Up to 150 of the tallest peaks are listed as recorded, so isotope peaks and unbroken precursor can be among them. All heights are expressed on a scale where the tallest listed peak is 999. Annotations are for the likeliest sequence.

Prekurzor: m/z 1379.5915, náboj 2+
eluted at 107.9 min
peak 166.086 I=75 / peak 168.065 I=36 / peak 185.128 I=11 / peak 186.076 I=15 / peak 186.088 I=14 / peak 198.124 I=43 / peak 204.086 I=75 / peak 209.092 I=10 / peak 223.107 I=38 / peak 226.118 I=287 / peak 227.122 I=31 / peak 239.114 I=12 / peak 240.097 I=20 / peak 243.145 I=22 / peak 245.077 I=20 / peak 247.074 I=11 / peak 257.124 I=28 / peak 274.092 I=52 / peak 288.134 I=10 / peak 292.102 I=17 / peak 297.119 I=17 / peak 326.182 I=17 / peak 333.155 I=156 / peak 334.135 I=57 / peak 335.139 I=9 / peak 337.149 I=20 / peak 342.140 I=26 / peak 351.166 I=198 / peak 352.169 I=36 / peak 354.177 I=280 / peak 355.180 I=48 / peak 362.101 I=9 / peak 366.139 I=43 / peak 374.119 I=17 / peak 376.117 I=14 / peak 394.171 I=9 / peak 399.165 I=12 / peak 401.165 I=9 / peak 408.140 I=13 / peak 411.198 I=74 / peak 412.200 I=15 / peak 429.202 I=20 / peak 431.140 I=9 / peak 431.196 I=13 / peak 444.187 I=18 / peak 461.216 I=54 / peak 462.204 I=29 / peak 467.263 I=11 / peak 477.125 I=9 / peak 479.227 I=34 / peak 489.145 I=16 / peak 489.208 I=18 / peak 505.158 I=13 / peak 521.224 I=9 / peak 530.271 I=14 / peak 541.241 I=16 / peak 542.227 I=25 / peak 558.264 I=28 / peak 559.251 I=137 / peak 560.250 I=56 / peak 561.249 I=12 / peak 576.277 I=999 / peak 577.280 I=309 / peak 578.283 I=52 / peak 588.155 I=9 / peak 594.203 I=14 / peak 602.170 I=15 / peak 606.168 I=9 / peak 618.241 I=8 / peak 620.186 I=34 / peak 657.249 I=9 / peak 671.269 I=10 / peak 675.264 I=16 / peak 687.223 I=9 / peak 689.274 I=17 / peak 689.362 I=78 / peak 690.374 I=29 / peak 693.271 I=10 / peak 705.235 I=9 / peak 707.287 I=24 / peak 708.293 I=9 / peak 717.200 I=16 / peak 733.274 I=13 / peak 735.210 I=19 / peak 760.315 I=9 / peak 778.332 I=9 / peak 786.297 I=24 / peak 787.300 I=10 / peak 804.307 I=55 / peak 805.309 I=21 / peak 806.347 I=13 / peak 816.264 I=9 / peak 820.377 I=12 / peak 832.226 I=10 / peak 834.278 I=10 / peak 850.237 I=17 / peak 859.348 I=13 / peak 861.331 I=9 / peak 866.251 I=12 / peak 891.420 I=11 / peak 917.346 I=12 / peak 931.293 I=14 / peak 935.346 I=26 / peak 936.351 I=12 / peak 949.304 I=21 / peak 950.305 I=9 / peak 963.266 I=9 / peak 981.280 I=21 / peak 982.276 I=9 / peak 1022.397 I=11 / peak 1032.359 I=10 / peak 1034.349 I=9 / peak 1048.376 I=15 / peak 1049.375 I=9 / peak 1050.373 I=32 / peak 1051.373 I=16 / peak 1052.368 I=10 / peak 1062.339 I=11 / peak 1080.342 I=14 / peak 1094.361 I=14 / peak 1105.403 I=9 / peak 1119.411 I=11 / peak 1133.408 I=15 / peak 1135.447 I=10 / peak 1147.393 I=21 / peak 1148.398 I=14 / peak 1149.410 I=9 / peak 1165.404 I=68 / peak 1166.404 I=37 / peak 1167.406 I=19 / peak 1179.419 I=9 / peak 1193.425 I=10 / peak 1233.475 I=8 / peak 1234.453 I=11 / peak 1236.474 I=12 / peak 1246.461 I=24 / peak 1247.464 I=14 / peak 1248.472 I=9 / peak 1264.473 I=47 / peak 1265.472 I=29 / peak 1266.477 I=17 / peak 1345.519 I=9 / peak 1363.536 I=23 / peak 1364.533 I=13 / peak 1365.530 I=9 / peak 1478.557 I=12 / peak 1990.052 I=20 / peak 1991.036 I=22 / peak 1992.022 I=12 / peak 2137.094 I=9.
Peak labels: 166.086 y1 +F, 223.107 y2 +G, 351.166 y3 +Q, 479.227 y4 +Q, 576.277 y5 +P, 689.362 y6 +I, 185.128 b2 +AL, 431.196 b4 +MD, 689.274 b6 +EE, 804.307 b7 +D, 935.346 b8 +M, 1050.373 b9 +D, 1165.404 b10 +D, 1264.473 b11 +V, 1363.536 b12 +V, 1478.557 b13 +D, 333.155 y3-H2O, 334.135 y3-NH3, 461.216 y4-H2O, 559.251 y5-NH3, 542.227 b5-H2O, 671.269 b6-H2O, 786.297 b7-H2O, 1032.359 b9-H2O, 1147.393 b10-H2O, 1246.461 b11-H2O, 1345.519 b12-H2O, 1236.474 a11, 186.088 internal QG, 198.124 internal PQ-CO, 226.118 internal PQ, 245.077 internal DE, 247.074 internal MD, 257.124 internal QQ, 354.177 internal PQQ, 362.101 internal DMD, 374.119 internal DEE, 376.117 internal MDE, 401.165 internal VDAD, 408.140 internal DEY, 411.198 internal PQQG, 431.140 internal DADE, 467.263 internal IPQQ, 477.125 internal DMDD, 489.145 internal DEED, 505.158 internal MDEE, 521.224 internal DEYL, 227.122 internal PQ 13C, 335.139 y3-NH3 13C, 352.169 y3 13C, 355.180 internal PQQ 13C, 412.200 internal PQQG 13C, 560.250 y5-NH3 13C, 561.249 y5-NH3 13C2, 577.280 y5 13C, 578.283 y5 13C2, 787.300 b7-H2O 13C, 805.309 b7 13C, 936.351 b8 13C, 1051.373 b9 13C, 1052.368 b9 13C2, 1148.398 b10-H2O 13C, 1149.410 b10-H2O 13C2, 1166.404 b10 13C, 1167.406 b10 13C2, 1247.464 b11-H2O 13C, 1248.472 b11-H2O 13C2, 1265.472 b11 13C, 1266.477 b11 13C2, 1364.533 b12 13C, 1365.530 b12 13C2
Sequence: ALMDEEDMDDVVDADEYLIPQQGF - 99%
PTMs: none; Elemental formula: C118H176N26O46S2; Mass error: +0.4 ppm; Share of listed intensity explained: 76%; Species: Homo sapiens; Neutral mass: 2757.168 Da; Order not fixed by the main ion series: A1-L2, M3-D4, A14-L18

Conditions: Biological source: Homo sapiens. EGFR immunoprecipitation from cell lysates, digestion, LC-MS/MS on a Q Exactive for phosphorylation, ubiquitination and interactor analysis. Conditions of this sample: material: cells; genotype: wild type EGFR; extract: EGFR immunoprecipitate; method: AP-MS, Q Exactive. Fragmented using HCD.